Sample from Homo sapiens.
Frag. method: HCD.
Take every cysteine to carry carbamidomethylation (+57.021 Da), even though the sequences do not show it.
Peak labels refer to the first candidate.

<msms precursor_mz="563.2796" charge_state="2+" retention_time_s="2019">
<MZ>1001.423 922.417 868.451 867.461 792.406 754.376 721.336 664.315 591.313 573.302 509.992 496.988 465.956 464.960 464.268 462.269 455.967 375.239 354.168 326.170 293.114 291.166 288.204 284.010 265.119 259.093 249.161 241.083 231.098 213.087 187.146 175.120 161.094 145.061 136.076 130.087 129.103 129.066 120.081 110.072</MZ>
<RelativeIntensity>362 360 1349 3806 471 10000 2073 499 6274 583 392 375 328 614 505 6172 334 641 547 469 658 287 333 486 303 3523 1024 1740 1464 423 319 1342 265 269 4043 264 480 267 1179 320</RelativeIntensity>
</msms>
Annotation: 754.376 = y_6 | 591.313 = y_5 | 462.269 = y_4 | 136.076 = immonium Y | 867.461 = y_7 | 259.093 = b_2 | 241.083 = b_2-H2O | 231.098 = a_2 | 175.120 = y_1 | 293.114 = YE internal | 375.239 = y_3 | 573.302 = y_5-H2O | 354.168 = b_3-H2O | 288.204 = y_2 | 265.119 = YE-CO internal
Best hit: EEIYESSIR, probability 0.99
Modified residues: none
Chemical formula: C48H76N12O19
Precursor error: +8.6 ppm
Intensity explained: 75%
Bonds covered: 7 of 8
Source protein: Adhesion G protein-coupled receptor E5 (ADGRE5, P48960)
Protein positions: 427-435
Species: Homo sapiens
Neutral mass: 1124.545 Da